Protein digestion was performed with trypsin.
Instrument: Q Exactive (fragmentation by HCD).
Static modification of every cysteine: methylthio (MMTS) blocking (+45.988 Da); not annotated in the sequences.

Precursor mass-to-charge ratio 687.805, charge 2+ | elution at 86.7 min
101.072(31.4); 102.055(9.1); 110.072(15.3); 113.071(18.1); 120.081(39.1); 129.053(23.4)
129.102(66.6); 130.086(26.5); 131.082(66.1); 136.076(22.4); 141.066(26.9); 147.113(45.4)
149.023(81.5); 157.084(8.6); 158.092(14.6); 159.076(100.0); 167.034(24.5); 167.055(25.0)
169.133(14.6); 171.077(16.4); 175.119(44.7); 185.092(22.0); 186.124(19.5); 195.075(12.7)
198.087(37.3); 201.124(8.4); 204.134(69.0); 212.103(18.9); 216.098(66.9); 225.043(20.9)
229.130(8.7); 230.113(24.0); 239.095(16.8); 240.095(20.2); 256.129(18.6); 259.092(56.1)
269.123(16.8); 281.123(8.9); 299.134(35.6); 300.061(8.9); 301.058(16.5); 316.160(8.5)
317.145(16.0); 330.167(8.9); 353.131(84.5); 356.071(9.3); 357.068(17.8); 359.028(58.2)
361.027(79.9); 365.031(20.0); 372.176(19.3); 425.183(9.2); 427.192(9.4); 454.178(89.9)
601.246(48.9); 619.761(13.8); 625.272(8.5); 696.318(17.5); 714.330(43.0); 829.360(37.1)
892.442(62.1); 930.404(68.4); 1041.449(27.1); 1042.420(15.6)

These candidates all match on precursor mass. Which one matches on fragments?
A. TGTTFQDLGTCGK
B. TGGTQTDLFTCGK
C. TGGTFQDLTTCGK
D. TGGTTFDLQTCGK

B, TGGTQTDLFTCGK. b and y ion matches: 5 for A, 11 for B, 7 for C and 7 for D.

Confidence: high, 99%
Fragment ions: {"101.072": "imm(Q)", "120.081": "imm(F)", "129.102": "y1-18", "130.086": "y1-17", "131.082": "a2", "141.066": "b2-18", "147.113": "y1", "159.076": "b2", "186.124": "y2-18", "198.087": "b3-18", "204.134": "y2", "212.103": "int. TQ-18", "216.098": "b3", "230.113": "int. TQ", "299.134": "b4-18", "317.145": "b4", "330.167": "int. TDL", "353.131": "y3", "427.192": "b5-18", "454.178": "y4", "601.246": "y5", "696.318": "y6-18", "714.330": "y6", "829.360": "y7", "930.404": "y8"}